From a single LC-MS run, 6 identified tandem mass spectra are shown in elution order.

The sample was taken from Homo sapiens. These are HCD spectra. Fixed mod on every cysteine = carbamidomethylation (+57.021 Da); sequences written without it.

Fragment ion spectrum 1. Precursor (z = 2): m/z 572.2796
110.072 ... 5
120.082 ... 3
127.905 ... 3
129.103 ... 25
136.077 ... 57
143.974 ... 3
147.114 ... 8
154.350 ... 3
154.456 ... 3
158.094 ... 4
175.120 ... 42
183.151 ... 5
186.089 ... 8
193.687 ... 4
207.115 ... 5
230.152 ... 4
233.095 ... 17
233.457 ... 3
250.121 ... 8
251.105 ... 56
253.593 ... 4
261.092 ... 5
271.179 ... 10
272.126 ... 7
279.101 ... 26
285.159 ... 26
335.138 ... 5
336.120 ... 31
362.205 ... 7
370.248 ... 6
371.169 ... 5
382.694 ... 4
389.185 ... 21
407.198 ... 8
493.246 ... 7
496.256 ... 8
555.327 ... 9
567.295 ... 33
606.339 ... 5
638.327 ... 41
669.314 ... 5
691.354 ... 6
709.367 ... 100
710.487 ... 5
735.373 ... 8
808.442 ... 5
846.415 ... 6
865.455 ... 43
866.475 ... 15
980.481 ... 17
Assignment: YDGVAAASFSR 99%
Ions assigned:
110.072 ... 5 [none]
120.082 ... 3 [Imm-F]
127.905 ... 3 [none]
129.103 ... 25 [none]
136.077 ... 57 [Imm-Y]
143.974 ... 3 [none]
147.114 ... 8 [none]
154.350 ... 3 [none]
154.456 ... 3 [none]
158.094 ... 4 [y1-NH3]
175.120 ... 42 [y1]
183.151 ... 5 [none]
186.089 ... 8 [none]
193.687 ... 4 [none]
207.115 ... 5 [none]
230.152 ... 4 [none]
233.095 ... 17 [none]
233.457 ... 3 [none]
250.121 ... 8 [none]
251.105 ... 56 [a2]
253.593 ... 4 [none]
261.092 ... 5 [b2-H2O]
271.179 ... 10 [none]
272.126 ... 7 [internal-DGV]
279.101 ... 26 [b2]
285.159 ... 26 [none]
335.138 ... 5 [none]
336.120 ... 31 [b3]
362.205 ... 7 [none]
370.248 ... 6 [none]
371.169 ... 5 [none]
382.694 ... 4 [none]
389.185 ... 21 [none]
407.198 ... 8 [none]
493.246 ... 7 [none]
496.256 ... 8 [y4]
555.327 ... 9 [none]
567.295 ... 33 [y5]
606.339 ... 5 [none]
638.327 ... 41 [y6]
669.314 ... 5 [none]
691.354 ... 6 [y7-H2O]
709.367 ... 100 [y7]
710.487 ... 5 [none]
735.373 ... 8 [none]
808.442 ... 5 [y8]
846.415 ... 6 [none]
865.455 ... 43 [y9]
866.475 ... 15 [none]
980.481 ... 17 [y10]

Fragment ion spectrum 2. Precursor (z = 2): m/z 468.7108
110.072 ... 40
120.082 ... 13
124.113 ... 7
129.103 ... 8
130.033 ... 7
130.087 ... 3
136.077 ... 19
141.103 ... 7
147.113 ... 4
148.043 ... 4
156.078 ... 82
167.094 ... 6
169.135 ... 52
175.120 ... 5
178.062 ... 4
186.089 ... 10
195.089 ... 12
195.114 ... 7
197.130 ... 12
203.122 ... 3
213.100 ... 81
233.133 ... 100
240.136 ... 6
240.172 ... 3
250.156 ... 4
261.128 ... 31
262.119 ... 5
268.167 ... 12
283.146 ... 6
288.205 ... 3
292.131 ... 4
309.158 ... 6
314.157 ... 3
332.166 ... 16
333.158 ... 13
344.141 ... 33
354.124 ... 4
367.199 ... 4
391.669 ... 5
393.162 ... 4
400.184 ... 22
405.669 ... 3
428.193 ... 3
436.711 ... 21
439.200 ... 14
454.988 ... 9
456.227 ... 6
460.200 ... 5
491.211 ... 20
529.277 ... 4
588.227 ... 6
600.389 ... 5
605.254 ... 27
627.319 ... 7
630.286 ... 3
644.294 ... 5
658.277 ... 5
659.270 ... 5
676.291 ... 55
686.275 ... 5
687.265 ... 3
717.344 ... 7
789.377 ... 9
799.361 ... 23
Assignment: M[Oxidation]LANFMGH 99%
Ions assigned:
110.072 ... 40 [Imm-H]
120.082 ... 13 [Imm-F]
124.113 ... 7 [none]
129.103 ... 8 [none]
130.033 ... 7 [none]
130.087 ... 3 [none]
136.077 ... 19 [none]
141.103 ... 7 [none]
147.113 ... 4 [none]
148.043 ... 4 [none]
156.078 ... 82 [y1]
167.094 ... 6 [none]
169.135 ... 52 [none]
175.120 ... 5 [none]
178.062 ... 4 [none]
186.089 ... 10 [internal-AN]
195.089 ... 12 [y2-H2O]
195.114 ... 7 [none]
197.130 ... 12 [b2-CH4SO]
203.122 ... 3 [none]
213.100 ... 81 [y2]
233.133 ... 100 [a2]
240.136 ... 6 [none]
240.172 ... 3 [none]
250.156 ... 4 [none]
261.128 ... 31 [b2]
262.119 ... 5 [internal-NF]
268.167 ... 12 [b3-CH4SO]
283.146 ... 6 [none]
288.205 ... 3 [none]
292.131 ... 4 [none]
309.158 ... 6 [none]
314.157 ... 3 [b3-H2O]
332.166 ... 16 [b3]
333.158 ... 13 [internal-ANF]
344.141 ... 33 [y3]
354.124 ... 4 [none]
367.199 ... 4 [none]
391.669 ... 5 [none]
393.162 ... 4 [internal-NFM]
400.184 ... 22 [none]
405.669 ... 3 [none]
428.193 ... 3 [none]
436.711 ... 21 [p-CH4SO++]
439.200 ... 14 [none]
454.988 ... 9 [none]
456.227 ... 6 [none]
460.200 ... 5 [p-NH3++]
491.211 ... 20 [y4]
529.277 ... 4 [b5-CH4SO]
588.227 ... 6 [y5-NH3]
600.389 ... 5 [none]
605.254 ... 27 [y5]
627.319 ... 7 [none]
630.286 ... 3 [none]
644.294 ... 5 [none]
658.277 ... 5 [none]
659.270 ... 5 [y6-NH3]
676.291 ... 55 [y6]
686.275 ... 5 [none]
687.265 ... 3 [none]
717.344 ... 7 [b7-CH4SO]
789.377 ... 9 [y7]
799.361 ... 23 [none]

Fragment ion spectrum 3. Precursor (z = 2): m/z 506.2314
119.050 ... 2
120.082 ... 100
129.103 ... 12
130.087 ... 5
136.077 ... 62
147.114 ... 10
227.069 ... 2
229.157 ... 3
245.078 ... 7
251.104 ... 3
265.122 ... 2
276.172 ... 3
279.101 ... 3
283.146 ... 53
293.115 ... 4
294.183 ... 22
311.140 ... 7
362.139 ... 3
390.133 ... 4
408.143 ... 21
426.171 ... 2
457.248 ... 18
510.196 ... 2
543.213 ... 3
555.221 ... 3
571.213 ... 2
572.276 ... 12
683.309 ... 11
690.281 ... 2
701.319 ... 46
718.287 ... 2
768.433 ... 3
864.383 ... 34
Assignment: FYEDYFK 99%
Ions assigned:
119.050 ... 2 [none]
120.082 ... 100 [Imm-F]
129.103 ... 12 [y1-H2O]
130.087 ... 5 [y1-NH3]
136.077 ... 62 [Imm-Y]
147.114 ... 10 [y1]
227.069 ... 2 [internal-ED-H2O]
229.157 ... 3 [none]
245.078 ... 7 [internal-ED]
251.104 ... 3 [internal-DY-CO]
265.122 ... 2 [internal-YE-CO]
276.172 ... 3 [y2-H2O]
279.101 ... 3 [internal-DY]
283.146 ... 53 [a2]
293.115 ... 4 [internal-YE]
294.183 ... 22 [y2]
311.140 ... 7 [b2]
362.139 ... 3 [none]
390.133 ... 4 [internal-YED-H2O]
408.143 ... 21 [internal-YED]
426.171 ... 2 [internal-DYF]
457.248 ... 18 [y3]
510.196 ... 2 [none]
543.213 ... 3 [none]
555.221 ... 3 [none]
571.213 ... 2 [none]
572.276 ... 12 [y4]
683.309 ... 11 [y5-H2O]
690.281 ... 2 [none]
701.319 ... 46 [y5]
718.287 ... 2 [none]
768.433 ... 3 [none]
864.383 ... 34 [y6]

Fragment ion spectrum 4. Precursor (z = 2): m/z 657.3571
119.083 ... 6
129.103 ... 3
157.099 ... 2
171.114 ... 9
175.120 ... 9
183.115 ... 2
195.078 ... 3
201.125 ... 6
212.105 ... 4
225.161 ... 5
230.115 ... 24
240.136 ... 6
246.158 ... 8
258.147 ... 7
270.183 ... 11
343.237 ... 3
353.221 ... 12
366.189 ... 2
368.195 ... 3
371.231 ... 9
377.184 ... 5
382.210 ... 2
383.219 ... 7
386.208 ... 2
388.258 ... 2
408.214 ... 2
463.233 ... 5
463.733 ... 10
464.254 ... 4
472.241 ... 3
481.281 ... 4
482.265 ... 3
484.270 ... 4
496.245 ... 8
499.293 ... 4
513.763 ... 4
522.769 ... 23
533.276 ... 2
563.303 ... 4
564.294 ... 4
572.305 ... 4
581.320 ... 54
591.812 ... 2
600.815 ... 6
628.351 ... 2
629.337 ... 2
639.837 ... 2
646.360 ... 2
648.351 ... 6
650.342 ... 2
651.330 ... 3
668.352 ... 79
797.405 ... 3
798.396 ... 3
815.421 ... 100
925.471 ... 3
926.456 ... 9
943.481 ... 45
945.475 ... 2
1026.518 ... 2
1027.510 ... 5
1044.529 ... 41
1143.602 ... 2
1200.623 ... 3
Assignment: LGVTQFSPTHAR 99%
Ions assigned:
119.083 ... 6 [none]
129.103 ... 3 [internal-GV-CO]
157.099 ... 2 [internal-GV]
171.114 ... 9 [b2]
175.120 ... 9 [y1]
183.115 ... 2 [internal-VT-H2O]
195.078 ... 3 [none]
201.125 ... 6 [internal-VT]
212.105 ... 4 [internal-TQ-H2O]
225.161 ... 5 [none]
230.115 ... 24 [internal-TQ]
240.136 ... 6 [internal-GVT-H2O]
246.158 ... 8 [y2]
258.147 ... 7 [internal-GVT]
270.183 ... 11 [b3]
343.237 ... 3 [a4]
353.221 ... 12 [b4-H2O]
366.189 ... 2 [y3-NH3]
368.195 ... 3 [none]
371.231 ... 9 [b4]
377.184 ... 5 [internal-TQF]
382.210 ... 2 [none]
383.219 ... 7 [y3]
386.208 ... 2 [internal-GVTQ]
388.258 ... 2 [none]
408.214 ... 2 [y7++]
463.233 ... 5 [none]
463.733 ... 10 [y8-NH3++]
464.254 ... 4 [none]
472.241 ... 3 [y8++]
481.281 ... 4 [b5-H2O]
482.265 ... 3 [b5-NH3]
484.270 ... 4 [y4]
496.245 ... 8 [none]
499.293 ... 4 [b5]
513.763 ... 4 [y9-H2O++]
522.769 ... 23 [y9++]
533.276 ... 2 [none]
563.303 ... 4 [none]
564.294 ... 4 [y5-NH3]
572.305 ... 4 [y10++]
581.320 ... 54 [y5]
591.812 ... 2 [y11-H2O++]
600.815 ... 6 [y11++]
628.351 ... 2 [b6-H2O]
629.337 ... 2 [b6-NH3]
639.837 ... 2 [none]
646.360 ... 2 [b6]
648.351 ... 6 [p-H2O++]
650.342 ... 2 [y6-H2O]
651.330 ... 3 [y6-NH3]
668.352 ... 79 [y6]
797.405 ... 3 [y7-H2O]
798.396 ... 3 [y7-NH3]
815.421 ... 100 [y7]
925.471 ... 3 [y8-H2O]
926.456 ... 9 [y8-NH3]
943.481 ... 45 [y8]
945.475 ... 2 [none]
1026.518 ... 2 [y9-H2O]
1027.510 ... 5 [y9-NH3]
1044.529 ... 41 [y9]
1143.602 ... 2 [y10]
1200.623 ... 3 [y11]

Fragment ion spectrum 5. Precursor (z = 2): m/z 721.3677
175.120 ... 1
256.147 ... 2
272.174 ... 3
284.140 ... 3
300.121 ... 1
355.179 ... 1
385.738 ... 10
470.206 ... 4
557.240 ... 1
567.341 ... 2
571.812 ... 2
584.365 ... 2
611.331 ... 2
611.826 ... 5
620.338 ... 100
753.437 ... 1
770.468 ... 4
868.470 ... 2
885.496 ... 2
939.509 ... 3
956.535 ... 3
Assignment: SDPWADSVGVRPR 99%
Ions assigned:
175.120 ... 1 [y1]
256.147 ... 2 [internal-PW-CO]
272.174 ... 3 [y2]
284.140 ... 3 [internal-PW]
300.121 ... 1 [b3]
355.179 ... 1 [internal-PWA]
385.738 ... 10 [y7++]
470.206 ... 4 [internal-DPWA]
557.240 ... 1 [b5]
567.341 ... 2 [y5-NH3]
571.812 ... 2 [y10++]
584.365 ... 2 [y5]
611.331 ... 2 [y11-H2O++]
611.826 ... 5 [y11-NH3++]
620.338 ... 100 [y11++]
753.437 ... 1 [y7-NH3]
770.468 ... 4 [y7]
868.470 ... 2 [y8-NH3]
885.496 ... 2 [y8]
939.509 ... 3 [y9-NH3]
956.535 ... 3 [y9]

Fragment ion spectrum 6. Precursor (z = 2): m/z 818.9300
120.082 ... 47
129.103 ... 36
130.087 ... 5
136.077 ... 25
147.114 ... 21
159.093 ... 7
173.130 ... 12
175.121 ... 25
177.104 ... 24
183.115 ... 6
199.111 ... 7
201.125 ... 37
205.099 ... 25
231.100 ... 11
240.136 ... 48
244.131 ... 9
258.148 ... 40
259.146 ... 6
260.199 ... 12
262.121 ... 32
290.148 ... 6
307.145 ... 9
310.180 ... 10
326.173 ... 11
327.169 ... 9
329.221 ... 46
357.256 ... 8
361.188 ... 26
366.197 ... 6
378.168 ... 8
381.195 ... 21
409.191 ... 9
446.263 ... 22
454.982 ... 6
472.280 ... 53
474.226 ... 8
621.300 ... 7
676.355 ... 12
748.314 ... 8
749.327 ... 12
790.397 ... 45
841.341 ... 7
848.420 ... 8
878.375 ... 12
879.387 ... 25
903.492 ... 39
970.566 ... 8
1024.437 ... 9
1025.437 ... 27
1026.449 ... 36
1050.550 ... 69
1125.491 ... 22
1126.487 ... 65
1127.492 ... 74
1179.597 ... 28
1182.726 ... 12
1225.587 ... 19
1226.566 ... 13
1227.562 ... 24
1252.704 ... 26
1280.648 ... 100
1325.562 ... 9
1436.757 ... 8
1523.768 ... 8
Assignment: ISGVTEFLNTEGELK 99%
Ions assigned:
120.082 ... 47 [Imm-F]
129.103 ... 36 [y1-H2O]
130.087 ... 5 [y1-NH3]
136.077 ... 25 [none]
147.114 ... 21 [y1]
159.093 ... 7 [none]
173.130 ... 12 [a2]
175.121 ... 25 [none]
177.104 ... 24 [none]
183.115 ... 6 [b2-H2O]
199.111 ... 7 [none]
201.125 ... 37 [b2]
205.099 ... 25 [none]
231.100 ... 11 [none]
240.136 ... 48 [b3-H2O]
244.131 ... 9 [internal-SGV]
258.148 ... 40 [b3]
259.146 ... 6 [none]
260.199 ... 12 [y2]
262.121 ... 32 [none]
290.148 ... 6 [none]
307.145 ... 9 [none]
310.180 ... 10 [none]
326.173 ... 11 [none]
327.169 ... 9 [none]
329.221 ... 46 [none]
357.256 ... 8 [none]
361.188 ... 26 [none]
366.197 ... 6 [none]
378.168 ... 8 [internal-TEF]
381.195 ... 21 [none]
409.191 ... 9 [none]
446.263 ... 22 [y4]
454.982 ... 6 [none]
472.280 ... 53 [none]
474.226 ... 8 [none]
621.300 ... 7 [none]
676.355 ... 12 [y6]
748.314 ... 8 [none]
749.327 ... 12 [none]
790.397 ... 45 [y7]
841.341 ... 7 [none]
848.420 ... 8 [none]
878.375 ... 12 [none]
879.387 ... 25 [none]
903.492 ... 39 [y8]
970.566 ... 8 [none]
1024.437 ... 9 [none]
1025.437 ... 27 [none]
1026.449 ... 36 [none]
1050.550 ... 69 [y9]
1125.491 ... 22 [none]
1126.487 ... 65 [none]
1127.492 ... 74 [none]
1179.597 ... 28 [y10]
1182.726 ... 12 [none]
1225.587 ... 19 [none]
1226.566 ... 13 [none]
1227.562 ... 24 [none]
1252.704 ... 26 [none]
1280.648 ... 100 [y11]
1325.562 ... 9 [none]
1436.757 ... 8 [none]
1523.768 ... 8 [y14]